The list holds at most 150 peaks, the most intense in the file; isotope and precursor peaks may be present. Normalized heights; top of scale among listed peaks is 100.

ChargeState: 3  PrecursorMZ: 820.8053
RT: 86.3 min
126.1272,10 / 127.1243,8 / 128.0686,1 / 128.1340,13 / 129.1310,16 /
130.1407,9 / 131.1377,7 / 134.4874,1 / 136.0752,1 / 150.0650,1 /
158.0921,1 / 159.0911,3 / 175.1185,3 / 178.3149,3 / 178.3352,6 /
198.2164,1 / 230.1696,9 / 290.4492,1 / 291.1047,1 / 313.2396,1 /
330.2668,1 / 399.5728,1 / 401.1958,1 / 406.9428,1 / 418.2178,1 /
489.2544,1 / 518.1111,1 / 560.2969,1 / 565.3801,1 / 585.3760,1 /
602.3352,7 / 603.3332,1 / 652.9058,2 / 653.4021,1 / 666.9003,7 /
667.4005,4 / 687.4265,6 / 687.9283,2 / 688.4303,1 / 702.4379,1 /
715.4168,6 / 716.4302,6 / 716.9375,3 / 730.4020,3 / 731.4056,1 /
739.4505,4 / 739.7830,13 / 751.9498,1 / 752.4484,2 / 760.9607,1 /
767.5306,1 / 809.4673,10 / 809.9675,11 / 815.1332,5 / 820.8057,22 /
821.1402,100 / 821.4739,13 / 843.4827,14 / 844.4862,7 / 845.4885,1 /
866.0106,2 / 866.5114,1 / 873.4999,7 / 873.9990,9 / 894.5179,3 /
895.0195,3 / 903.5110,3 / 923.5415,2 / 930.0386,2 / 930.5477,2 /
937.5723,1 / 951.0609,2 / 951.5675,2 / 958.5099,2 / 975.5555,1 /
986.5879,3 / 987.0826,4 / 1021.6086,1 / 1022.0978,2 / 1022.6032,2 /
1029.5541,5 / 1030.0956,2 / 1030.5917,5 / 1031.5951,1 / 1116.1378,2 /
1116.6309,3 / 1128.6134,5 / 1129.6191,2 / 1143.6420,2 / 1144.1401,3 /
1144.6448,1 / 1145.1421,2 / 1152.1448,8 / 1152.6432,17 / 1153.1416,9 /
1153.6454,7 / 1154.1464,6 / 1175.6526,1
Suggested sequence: (+42.01)-SDK(+229.16)LPYK(+229.16)VADIGLAAWGR, probability 99%
PTMs: acetylation on the N-terminus, a TMT 6/10/11-plex tag on K3 and a TMT 6/10/11-plex tag on K7 | Molecular formula: C108[13C]8H184N26[15N]2O30 | Calculated mass: 2459.3942 Da | Error: -0.1 ppm | Matched intensity: 56% | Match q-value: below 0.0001 | Source protein: Adenosylhomocysteinase (AHCY, P23526) | Residues: 2-19 | Observed mass: 2459.394 Da | Residues whose order the peaks leave open: S1-D2, P5-K7, W16-G17
What each peak is:
reporter ion 126.1272
reporter ion 127.1243
reporter ion 128.1340
reporter ion 129.1310
reporter ion 130.1407
reporter ion 131.1377
Imm-Y 136.0752
y1-NH3 158.0921
Imm-W 159.0911
y1 175.1185
cleaved tag 230.1696
y3-NH3 401.1958
y3 418.2178
y4 489.2544
y5 560.2969
b3 602.3352
b3 iso1 603.3332
b7++ 666.9003
b7++ iso1 667.4005
a4 687.4265
a4 iso1 688.4303
b4 715.4168
b8++ 716.4302
b8++ iso1 716.9375
y7 730.4020
y7 iso1 731.4056
y16+++ 739.4505
b9++ 751.9498
b9++ iso1 752.4484
b10++ 809.4673
b10++ iso1 809.9675
p-NH3+++ 815.1332
p+++ 820.8057
y8 843.4827
y8 iso1 844.4862
y8 iso2 845.4885
b11++ 866.0106
b11++ iso1 866.5114
y14++ 873.4999
y14++ iso1 873.9990
b12++ 894.5179
b12++ iso1 895.0195
int PYK(+229.16)VAD 903.5110
y15++ 930.0386
y15++ iso1 930.5477
b13++ 951.0609
b13++ iso1 951.5675
y9 958.5099
b14++ 986.5879
b14++ iso1 987.0826
b15++ 1022.0978
b15++ iso1 1022.6032
y10 1029.5541
y11 1128.6134
y11 iso1 1129.6191
b17++ 1143.6420
b17++ iso1 1144.1401
b17++ iso2 1144.6448
b17++ iso3 1145.1421

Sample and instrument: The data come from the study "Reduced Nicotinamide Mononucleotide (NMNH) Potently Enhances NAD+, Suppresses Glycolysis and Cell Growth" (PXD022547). The specimen is from Homo sapiens. Sample details: material: cultured cells. The digestion used trypsin. Fragmentation was carried out by HCD, with Orbitrap Fusion Lumos as the instrument.